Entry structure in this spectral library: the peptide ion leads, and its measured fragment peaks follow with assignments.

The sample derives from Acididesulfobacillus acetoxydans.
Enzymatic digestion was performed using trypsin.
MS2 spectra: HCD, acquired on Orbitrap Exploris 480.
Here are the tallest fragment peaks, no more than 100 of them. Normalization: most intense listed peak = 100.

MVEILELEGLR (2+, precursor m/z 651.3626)
picco 102.056: 18 <immonium E>; picco 104.053: 29 <immonium M>; picco 110.072: 39; picco 120.082: 27; picco 129.103: 83; picco 136.076: 31
picco 147.113: 14; picco 158.101: 21; picco 159.093: 16; picco 171.115: 19; picco 175.121: 35 <y1>; picco 183.150: 17
picco 187.145: 18; picco 199.181: 22; picco 203.122: 100 <a2>; picco 215.141: 32; picco 217.139: 15; picco 227.176: 21
picco 229.121: 17; picco 231.118: 36 <b2>; picco 243.134: 18; picco 243.190: 13; picco 267.188: 16; picco 325.190: 20
picco 360.165: 38 <b3>; picco 372.247: 15; picco 448.467: 14; picco 587.356: 21 <y5>; picco 614.864: 16; picco 617.335: 18
picco 653.359: 41; picco 671.398: 16; picco 704.361: 15; picco 716.402: 58 <y6>; picco 740.406: 17; picco 784.964: 28
picco 785.456: 22; picco 818.473: 19; picco 829.487: 69 <y7>; picco 863.011: 31; picco 875.011: 16; picco 920.522: 43
picco 942.561: 49 <y8>; picco 1071.610: 81 <y9>
How sure: confident, 99%

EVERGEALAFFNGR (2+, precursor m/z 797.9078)
picco 101.072: 21; picco 102.055: 26 <a1>; picco 110.072: 20; picco 120.081: 56 <immonium F>; picco 129.103: 80; picco 130.087: 22
picco 136.076: 64; picco 143.082: 12; picco 147.114: 29; picco 151.164: 10; picco 155.083: 12; picco 157.099: 32
picco 167.081: 11; picco 175.121: 38 <y1>; picco 185.093: 31; picco 185.162: 11; picco 207.114: 39; picco 219.151: 12
picco 235.110: 21; picco 235.145: 25; picco 245.765: 10; picco 251.122: 10; picco 327.133: 12; picco 332.164: 18
picco 432.258: 32; picco 454.738: 11; picco 513.736: 9; picco 547.289: 57; picco 548.282: 14; picco 619.331: 21 <y11^2+>
picco 619.828: 22 <y11^2+ isotope>; picco 640.337: 13; picco 641.331: 12; picco 642.339: 26; picco 660.368: 18; picco 674.343: 15
picco 711.363: 18 <y6>; picco 711.674: 13; picco 717.692: 49; picco 718.028: 34; picco 718.363: 20; picco 733.386: 20 <y13^2+>
picco 733.889: 21 <y13^2+ isotope>; picco 744.409: 10; picco 761.411: 50; picco 788.902: 46 <parent-H2O^2+>; picco 789.402: 100 <parent-NH3^2+>; picco 791.420: 18
picco 793.069: 13; picco 794.632: 15; picco 794.826: 27; picco 795.033: 24; picco 795.231: 15; picco 795.424: 16
picco 801.393: 11; picco 814.945: 13; picco 824.447: 22 <y7>; picco 825.432: 22; picco 825.947: 15; picco 844.454: 23
picco 868.409: 15; picco 876.463: 18; picco 894.729: 17; picco 894.980: 30; picco 895.472: 50 <y8>; picco 899.481: 16
picco 919.761: 23; picco 919.982: 31; picco 948.025: 17; picco 948.259: 19; picco 948.505: 24; picco 955.482: 28 <b9>
picco 984.007: 30; picco 1014.550: 13; picco 1027.508: 49; picco 1031.480: 21; picco 1067.551: 17; picco 1076.029: 95
picco 1077.046: 24; picco 1081.554: 30 <y10>; picco 1103.567: 15
How sure: confident, 99%